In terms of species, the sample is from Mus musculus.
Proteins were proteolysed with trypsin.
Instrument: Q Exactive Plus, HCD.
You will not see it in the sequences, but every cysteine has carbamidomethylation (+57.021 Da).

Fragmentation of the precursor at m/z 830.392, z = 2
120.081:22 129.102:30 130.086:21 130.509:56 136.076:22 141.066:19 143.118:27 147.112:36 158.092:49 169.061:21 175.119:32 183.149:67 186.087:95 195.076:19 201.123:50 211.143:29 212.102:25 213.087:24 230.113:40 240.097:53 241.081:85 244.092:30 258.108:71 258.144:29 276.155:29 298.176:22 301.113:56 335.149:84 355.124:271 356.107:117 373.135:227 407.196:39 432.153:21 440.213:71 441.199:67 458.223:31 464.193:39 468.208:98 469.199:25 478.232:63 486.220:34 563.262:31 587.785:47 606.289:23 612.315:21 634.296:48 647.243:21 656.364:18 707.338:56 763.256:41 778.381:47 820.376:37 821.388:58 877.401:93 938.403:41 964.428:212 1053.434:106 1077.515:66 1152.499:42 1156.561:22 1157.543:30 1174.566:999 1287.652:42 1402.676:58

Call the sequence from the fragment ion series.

For precursor m/z 830.392 and charge 2+: neutral mass 1658.769 Da.

y ions: C-terminus first, starting mass water plus a proton (19.018):
y1 175.119: +156.101 = R
y2 335.149: +160.030 = C(+57.02)
y3 464.193: +129.044 = E
y4 563.262: +99.069 = V
y5 634.296: +71.034 = A
y6 820.376: +186.080 = W
y7 877.401: +57.025 = G
y8 964.428: +87.027 = S
y9 1077.515: +113.087 = L/I
y10 1174.566: +97.051 = P
y11 1287.652: +113.086 = L/I
y12 1402.676: +115.024 = D
The last y ion falls 257.10 short of MH+, which corresponds to possibly A + W, or C(+57.02) + P, or E + Q (order not shown)

With a proton (1.007) as the starting point, the b ladder from the N-terminus reads:
b2 258.108: +257.101 = possibly A + W, or C(+57.02) + P, or E + Q (order not shown)
b3 373.135: +115.027 = D
b4 486.220: +113.085 = L/I

Putting the steps together: [257.101]DLPLSGWAVECR. This is not a full sequence. Each L may be isoleucine.

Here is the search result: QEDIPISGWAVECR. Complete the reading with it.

The gap of 257.101 is QE, calculated 257.101.
The whole peptide comes to 1658.772 Da, against 1658.769 measured.

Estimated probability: 99%
Marked peaks: 158.092: y1-NH3; 175.119: y1; 183.149: internal-IP-CO; 201.123: internal-IS; 211.143: internal-IP; 230.113: a2; 240.097: b2-H2O; 241.081: b2-NH3; 258.108: b2; 258.144: internal-ISG; 298.176: internal-PIS; 335.149: y2; 355.124: b3-H2O; 356.107: b3-NH3; 373.135: b3; 458.223: a4; 464.193: y3; 468.208: b4-H2O; 486.220: b4; 563.262: y4; 587.785: y10²⁺; 612.315: internal-PISGWA; 634.296: y5; 820.376: y6; 821.388: parent-H2O²⁺; 877.401: y7; 964.428: y8; 1077.515: y9; 1156.561: y10-H2O; 1157.543: y10-NH3; 1174.566: y10; 1287.652: y11; 1402.676: y12